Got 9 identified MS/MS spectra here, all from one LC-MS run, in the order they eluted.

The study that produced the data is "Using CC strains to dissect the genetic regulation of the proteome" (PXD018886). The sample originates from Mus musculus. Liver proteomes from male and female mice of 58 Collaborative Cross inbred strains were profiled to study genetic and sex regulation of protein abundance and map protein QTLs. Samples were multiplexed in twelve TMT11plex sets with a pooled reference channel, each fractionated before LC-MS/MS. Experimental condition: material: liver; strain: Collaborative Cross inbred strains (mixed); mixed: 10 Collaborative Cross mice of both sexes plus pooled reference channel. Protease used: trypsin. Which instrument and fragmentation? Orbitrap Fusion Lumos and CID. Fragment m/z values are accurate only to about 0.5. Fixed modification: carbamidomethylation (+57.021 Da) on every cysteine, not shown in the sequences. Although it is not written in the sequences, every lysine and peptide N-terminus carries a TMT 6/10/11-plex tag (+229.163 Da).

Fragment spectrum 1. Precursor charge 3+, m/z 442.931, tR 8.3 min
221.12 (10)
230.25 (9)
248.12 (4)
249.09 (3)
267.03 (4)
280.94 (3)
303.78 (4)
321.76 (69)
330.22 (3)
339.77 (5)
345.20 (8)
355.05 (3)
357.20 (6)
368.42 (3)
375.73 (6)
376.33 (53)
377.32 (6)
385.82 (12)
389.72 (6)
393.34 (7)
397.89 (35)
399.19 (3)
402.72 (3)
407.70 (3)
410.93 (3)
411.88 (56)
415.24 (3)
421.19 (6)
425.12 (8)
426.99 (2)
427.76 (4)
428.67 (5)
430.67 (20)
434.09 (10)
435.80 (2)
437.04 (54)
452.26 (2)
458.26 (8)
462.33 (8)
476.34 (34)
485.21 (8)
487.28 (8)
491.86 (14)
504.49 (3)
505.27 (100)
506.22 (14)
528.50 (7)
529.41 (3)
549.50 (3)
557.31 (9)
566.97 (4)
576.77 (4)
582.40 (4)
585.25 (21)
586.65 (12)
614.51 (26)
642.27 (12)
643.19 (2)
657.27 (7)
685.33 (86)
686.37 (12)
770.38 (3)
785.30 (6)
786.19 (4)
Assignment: DIVGAHEK, probability 99%
Explained intensity: 65% | Order not shown by the fragments: none
Assignments:
mz,ion
321.76,y3^2
345.20,b1
357.20,y4^2
376.33,y1
377.32,y1 iso1
385.82,y5^2
411.88,b6^2
437.04,p-H2O^3
458.26,b2
476.34,b7^2
487.28,y2-H2O
491.86,y7^2
505.27,y2
506.22,y2 iso1
557.31,b3
642.27,y3
643.19,y3 iso1
685.33,b5
686.37,b5 iso1
770.38,y5

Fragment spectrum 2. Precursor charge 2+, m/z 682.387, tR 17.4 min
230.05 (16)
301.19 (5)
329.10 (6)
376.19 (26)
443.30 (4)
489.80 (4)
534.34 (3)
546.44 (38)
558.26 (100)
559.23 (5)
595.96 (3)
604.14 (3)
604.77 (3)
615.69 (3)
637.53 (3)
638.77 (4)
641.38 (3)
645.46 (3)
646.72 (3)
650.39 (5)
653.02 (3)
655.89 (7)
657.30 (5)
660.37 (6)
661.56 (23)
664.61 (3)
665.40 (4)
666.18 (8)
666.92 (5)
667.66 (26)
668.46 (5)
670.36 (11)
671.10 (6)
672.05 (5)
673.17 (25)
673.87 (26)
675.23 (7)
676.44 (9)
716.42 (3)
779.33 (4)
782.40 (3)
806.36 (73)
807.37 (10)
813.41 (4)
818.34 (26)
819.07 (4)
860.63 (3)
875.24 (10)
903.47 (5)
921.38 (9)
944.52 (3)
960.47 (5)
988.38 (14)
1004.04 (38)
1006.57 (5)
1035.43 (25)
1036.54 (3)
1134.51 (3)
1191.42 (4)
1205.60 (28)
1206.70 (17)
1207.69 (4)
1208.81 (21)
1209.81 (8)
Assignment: VNDMEGIK, probability 99%
Explained intensity: 51% | Order not shown by the fragments: M4-E5
Assignments:
mz,ion
301.19,a1
329.10,b1
376.19,y1
443.30,b2
546.44,y3
558.26,b3
559.23,b3 iso1
657.30,y4-H2O
673.17,p-H2O^2
806.36,y5
807.37,y5 iso1
818.34,b5
875.24,b6
903.47,y6-H2O
921.38,y6
988.38,b7
1035.43,y7
1036.54,y7 iso1

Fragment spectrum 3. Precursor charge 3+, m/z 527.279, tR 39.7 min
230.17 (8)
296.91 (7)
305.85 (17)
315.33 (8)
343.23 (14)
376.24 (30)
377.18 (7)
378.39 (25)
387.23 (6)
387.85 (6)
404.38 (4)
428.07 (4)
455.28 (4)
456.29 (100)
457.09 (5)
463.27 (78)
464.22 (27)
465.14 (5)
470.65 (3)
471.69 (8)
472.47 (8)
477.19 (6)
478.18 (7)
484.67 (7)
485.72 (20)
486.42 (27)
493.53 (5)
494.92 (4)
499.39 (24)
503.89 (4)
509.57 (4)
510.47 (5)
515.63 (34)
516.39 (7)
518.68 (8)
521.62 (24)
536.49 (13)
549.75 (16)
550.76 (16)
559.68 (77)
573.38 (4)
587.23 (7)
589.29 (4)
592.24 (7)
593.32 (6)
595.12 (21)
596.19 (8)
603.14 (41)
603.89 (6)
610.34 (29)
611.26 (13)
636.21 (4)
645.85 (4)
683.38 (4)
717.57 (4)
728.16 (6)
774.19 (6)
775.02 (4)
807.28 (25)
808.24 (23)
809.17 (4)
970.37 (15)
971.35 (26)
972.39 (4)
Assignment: AMYPDYFSK, probability 98%
Explained intensity: 49% | Order not shown by the fragments: A1-Y3, P4-D5
Assignments:
mz,ion
305.85,y3^2
376.24,y1
377.18,y1 iso1
378.39,y4-H2O^2
387.23,y4^2
463.27,y2
464.22,y2 iso1
485.72,b6^2
521.62,p-H2O^3
559.68,b7^2
595.12,b3
596.19,b3 iso1
603.14,b8^2
610.34,y3
611.26,y3 iso1
807.28,b5
970.37,b6

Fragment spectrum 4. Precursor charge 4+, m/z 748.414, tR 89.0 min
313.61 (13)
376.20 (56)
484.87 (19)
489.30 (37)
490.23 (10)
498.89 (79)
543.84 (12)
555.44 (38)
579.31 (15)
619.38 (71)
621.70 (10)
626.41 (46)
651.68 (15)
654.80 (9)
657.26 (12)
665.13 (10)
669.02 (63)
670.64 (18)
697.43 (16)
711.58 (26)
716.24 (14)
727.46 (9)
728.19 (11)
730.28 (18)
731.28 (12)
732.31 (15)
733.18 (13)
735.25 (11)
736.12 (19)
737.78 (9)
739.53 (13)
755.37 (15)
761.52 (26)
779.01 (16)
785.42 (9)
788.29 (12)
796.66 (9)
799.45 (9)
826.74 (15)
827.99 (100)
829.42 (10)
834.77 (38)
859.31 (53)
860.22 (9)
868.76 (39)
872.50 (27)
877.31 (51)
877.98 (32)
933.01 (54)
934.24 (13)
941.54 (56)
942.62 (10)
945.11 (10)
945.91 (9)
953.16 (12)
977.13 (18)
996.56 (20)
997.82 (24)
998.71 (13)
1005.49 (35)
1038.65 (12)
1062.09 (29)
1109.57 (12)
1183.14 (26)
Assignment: LQGEMAHIQVGQMTQAGLLEHLK, probability 99%
Explained intensity: 62% | Order not shown by the fragments: L1-E4, I8-V10, M13-A16
Assignments:
mz,ion
376.20,y1
489.30,y2
490.23,y2 iso1
498.89,b7^2
555.44,b8^2 or y8^2
619.38,b9^2 or y9^2
626.41,y3
657.26,b4
669.02,b10^2
697.43,b11^2
711.58,y17^3
735.25,y11^2 or y18^3
755.37,y4
761.52,b12^2
779.01,y19^3
788.29,b5
799.45,y12^2
827.99,y13^2
859.31,b6
860.22,b6 iso1
877.31,b14^2 or y14^2
941.54,y15^2 or b15^2
977.13,b16^2
996.56,b7
1005.49,b17^2
1038.65,y7
1062.09,b18^2
1109.57,y8 or b8
1183.14,b20^2

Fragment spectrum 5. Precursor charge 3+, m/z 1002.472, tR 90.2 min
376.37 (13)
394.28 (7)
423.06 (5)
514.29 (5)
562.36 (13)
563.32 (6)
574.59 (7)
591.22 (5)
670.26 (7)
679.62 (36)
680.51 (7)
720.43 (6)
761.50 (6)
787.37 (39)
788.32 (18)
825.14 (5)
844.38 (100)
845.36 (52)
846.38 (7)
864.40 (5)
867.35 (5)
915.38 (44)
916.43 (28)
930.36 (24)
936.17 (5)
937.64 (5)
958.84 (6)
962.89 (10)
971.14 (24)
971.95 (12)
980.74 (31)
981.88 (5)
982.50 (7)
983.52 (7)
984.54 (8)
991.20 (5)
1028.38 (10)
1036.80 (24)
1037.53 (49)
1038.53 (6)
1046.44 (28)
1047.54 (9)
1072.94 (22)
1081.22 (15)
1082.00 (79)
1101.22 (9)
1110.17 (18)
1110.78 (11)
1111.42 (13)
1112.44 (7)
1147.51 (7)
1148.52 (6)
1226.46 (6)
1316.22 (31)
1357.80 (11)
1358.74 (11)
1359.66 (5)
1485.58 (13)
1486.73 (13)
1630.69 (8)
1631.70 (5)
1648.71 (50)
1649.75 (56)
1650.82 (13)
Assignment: MTEEFDEDSGDYPLTMAGPQWK, probability 99%
Explained intensity: 70% | Order not shown by the fragments: M1-E3, S9-D11, P13-L14, P19-Q20
Assignments:
mz,ion
376.37,y1
394.28,y4^2
562.36,y2
591.22,b3
679.62,y10^2
720.43,b4
787.37,y4
788.32,y4 iso1
844.38,y5
845.36,y5 iso1
864.40,b13-H2O^2
867.35,b5
915.38,y6
916.43,y6 iso1
930.36,b14^2
980.74,b15^2
982.50,b6
1028.38,y7-H2O
1036.80,b16-H2O^2
1046.44,y7
1047.54,y7 iso1
1072.94,b17-H2O^2 or b17-NH3^2
1081.22,b17^2
1101.22,b18-H2O^2
1110.17,b18^2
1111.42,b7
1112.44,b7 iso1
1147.51,y8
1148.52,y8 iso1
1226.46,b8
1357.80,y10
1358.74,y10 iso1
1485.58,b11
1486.73,b11 iso1
1630.69,b12-H2O
1631.70,b12-H2O iso1
1648.71,b12
1649.75,b12 iso1

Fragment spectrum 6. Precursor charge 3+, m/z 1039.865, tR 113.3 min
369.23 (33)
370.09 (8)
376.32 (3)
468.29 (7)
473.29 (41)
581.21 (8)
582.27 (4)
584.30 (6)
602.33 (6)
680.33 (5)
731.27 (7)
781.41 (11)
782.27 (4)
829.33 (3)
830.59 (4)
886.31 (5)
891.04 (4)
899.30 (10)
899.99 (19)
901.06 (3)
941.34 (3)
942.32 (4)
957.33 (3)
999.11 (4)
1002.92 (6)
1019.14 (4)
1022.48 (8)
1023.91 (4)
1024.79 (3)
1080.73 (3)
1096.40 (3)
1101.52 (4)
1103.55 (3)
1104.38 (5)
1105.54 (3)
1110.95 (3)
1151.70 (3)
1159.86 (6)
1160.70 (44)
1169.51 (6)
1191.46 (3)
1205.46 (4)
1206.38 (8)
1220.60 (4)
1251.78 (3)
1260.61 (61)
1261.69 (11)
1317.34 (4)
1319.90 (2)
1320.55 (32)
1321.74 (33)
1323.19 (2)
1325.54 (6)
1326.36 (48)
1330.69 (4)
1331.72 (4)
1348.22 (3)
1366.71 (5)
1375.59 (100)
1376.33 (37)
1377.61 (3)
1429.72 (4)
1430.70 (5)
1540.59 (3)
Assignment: YFCQLYTDPPQESYTTITVLVPPR, probability 90%
Explained intensity: 39% | Order not shown by the fragments: Y1-L5, Y6-T7, P9-I17, P22-R24
Assignments:
mz,ion
369.23,y3
370.09,y3 iso1
468.29,y4
581.21,y5
582.27,y5 iso1
680.33,y6
781.41,y7
782.27,y7 iso1
899.99,y16^2
941.34,b5
1103.55,b16-H2O^2
1205.46,b7
1320.55,b8
1321.74,b8 iso1
1375.59,b21^2

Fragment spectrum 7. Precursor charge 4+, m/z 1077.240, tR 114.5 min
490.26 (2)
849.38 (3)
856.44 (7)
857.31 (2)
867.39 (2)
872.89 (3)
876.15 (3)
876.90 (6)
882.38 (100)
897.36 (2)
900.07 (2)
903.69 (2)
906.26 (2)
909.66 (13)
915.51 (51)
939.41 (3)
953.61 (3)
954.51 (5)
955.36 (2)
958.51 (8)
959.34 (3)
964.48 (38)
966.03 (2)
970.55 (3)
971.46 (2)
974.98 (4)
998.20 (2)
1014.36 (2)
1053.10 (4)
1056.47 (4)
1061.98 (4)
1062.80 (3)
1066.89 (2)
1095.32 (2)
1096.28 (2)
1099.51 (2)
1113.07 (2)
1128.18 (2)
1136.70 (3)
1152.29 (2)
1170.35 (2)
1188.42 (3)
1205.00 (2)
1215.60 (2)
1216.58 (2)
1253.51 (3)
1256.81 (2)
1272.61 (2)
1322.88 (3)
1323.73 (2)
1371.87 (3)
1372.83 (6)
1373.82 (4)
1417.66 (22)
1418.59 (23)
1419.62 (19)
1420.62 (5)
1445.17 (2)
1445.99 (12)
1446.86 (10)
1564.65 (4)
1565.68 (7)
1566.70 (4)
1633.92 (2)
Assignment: ESLVAGCELPLHQENSEM[Oxidation]CNVVFPPQPESDNSGGWF, probability 90%
Explained intensity: 16% | Order not shown by the fragments: E1-C19, P24-Q26, P27-F36
Assignments:
mz,ion
1095.32,y10
1215.60,b19^2
1272.61,b20^2
1371.87,b22^2
1417.66,y13
1418.59,y13 iso1
1445.17,b23^2
1445.99,y25-H2O^2 or y25-NH3^2
1564.65,y14

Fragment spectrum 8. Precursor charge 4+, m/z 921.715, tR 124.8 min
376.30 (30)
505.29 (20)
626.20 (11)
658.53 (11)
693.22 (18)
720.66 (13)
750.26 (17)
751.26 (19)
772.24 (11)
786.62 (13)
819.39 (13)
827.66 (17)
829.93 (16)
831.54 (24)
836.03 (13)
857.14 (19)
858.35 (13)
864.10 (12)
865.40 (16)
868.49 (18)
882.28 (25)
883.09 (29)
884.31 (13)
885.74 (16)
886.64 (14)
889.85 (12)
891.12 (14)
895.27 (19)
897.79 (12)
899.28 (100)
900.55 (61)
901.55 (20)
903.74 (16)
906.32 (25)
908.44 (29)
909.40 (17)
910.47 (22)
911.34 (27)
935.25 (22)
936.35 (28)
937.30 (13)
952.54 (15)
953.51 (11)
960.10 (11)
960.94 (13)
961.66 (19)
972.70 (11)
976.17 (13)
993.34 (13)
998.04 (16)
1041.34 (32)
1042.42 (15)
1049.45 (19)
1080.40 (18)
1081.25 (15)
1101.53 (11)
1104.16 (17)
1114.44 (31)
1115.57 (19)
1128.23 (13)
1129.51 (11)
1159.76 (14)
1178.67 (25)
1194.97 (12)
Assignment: VSPICLPGTSSEYNVSPGDMGLISGWGSTEK, probability 90%
Explained intensity: 31% | Order not shown by the fragments: V1-I4, C5-L6, P7-S11, Y13-S16, P17-I23, S28-T29
Assignments:
mz,ion
376.30,y1
505.29,y2
626.20,b4
693.22,y4
750.26,y5
882.28,y15^2
899.28,b6
936.35,y6
937.30,y6 iso1
960.94,b16^2
993.34,y7
1080.40,y8
1081.25,y8 iso1
1114.44,y19^2
1178.67,y20^2

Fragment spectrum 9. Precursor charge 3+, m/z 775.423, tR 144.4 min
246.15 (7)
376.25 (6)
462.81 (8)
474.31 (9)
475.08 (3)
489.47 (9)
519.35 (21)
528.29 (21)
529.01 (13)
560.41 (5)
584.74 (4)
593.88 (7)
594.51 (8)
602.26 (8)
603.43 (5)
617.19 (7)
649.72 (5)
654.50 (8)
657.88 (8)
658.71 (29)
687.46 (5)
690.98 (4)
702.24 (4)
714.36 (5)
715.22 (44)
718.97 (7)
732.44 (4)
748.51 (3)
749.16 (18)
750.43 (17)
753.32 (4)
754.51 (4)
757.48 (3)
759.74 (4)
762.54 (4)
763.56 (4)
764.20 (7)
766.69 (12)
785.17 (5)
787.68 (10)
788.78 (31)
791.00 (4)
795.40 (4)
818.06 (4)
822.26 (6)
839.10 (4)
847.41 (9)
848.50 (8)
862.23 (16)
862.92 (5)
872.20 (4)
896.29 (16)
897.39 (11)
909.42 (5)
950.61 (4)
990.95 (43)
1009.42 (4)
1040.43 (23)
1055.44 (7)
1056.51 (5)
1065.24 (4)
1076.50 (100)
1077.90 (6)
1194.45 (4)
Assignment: LVSSPQTIMELFFQEVAR, probability 90%
Explained intensity: 45% | Order not shown by the fragments: L1-S3, S4-I8, A17-R18
Assignments:
mz,ion
246.15,y2
474.31,y4
528.29,b8^2
529.01,b3
593.88,b9^2
602.26,y5
658.71,b10^2
715.22,b11^2
749.16,y6
788.78,b12^2
862.23,b13^2
896.29,y7
897.39,y7 iso1
990.95,b15^2
1009.42,y8
1040.43,b16^2
1055.44,b8
1056.51,b8 iso1